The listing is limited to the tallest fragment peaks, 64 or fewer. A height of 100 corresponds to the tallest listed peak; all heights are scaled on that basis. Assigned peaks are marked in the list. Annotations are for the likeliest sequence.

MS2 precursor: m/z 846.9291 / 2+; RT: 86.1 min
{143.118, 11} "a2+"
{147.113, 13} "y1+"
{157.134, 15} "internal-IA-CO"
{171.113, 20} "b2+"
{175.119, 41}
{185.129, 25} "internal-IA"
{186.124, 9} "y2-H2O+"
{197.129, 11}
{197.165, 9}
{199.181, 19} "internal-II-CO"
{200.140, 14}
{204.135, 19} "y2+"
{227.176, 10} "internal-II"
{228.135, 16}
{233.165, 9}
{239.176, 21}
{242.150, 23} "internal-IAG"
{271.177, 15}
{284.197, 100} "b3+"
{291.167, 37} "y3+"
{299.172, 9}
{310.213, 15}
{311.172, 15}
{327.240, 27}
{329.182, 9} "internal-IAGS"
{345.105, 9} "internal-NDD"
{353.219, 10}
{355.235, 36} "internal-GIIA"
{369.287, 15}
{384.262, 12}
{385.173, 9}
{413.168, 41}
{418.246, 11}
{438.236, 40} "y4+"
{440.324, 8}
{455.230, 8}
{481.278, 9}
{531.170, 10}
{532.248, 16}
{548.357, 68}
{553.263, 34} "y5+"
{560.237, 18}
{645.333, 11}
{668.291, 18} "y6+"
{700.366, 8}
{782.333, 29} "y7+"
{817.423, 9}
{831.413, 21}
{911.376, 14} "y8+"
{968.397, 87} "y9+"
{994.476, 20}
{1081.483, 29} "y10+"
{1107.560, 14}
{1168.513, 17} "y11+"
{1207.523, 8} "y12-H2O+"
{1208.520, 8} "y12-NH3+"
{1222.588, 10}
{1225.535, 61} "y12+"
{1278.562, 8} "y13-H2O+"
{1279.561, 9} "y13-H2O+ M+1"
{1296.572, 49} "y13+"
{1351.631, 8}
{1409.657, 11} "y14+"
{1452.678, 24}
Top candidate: LGIIAGSIGENDDFSGK [99%]
Calculated monoisotopic mass: 1691.8366 Da | Mass error: +4.1 ppm | Bond coverage: 15 of 16 | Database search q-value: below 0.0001 | Source protein: Peptidase S8/S53 domain-containing protein (HMPREF0397_0100, D5RA65) | Protein's organism: Fusobacterium nucleatum | Residues the ladder does not order: L1-G2
Likely also present: KITEDLYWIGANDR/2 at m/z 847.43, with 175.119 y1+; 532.248 y5+; 645.333 y6+; 831.413 y7+; 994.476 y8+; 1107.560 y9+; 1222.588 y10+; 1351.631 y11+; 1452.678 y12+

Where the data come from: The sample derives from Fusobacterium nucleatum subsp. nucleatum ATCC 23726. The sample: strain: ATCC 23726; material: cells; genome: NZ_CP028109.1. The digest was prepared with trypsin. Acquisition details: instrument Orbitrap Fusion, fragmentation HCD.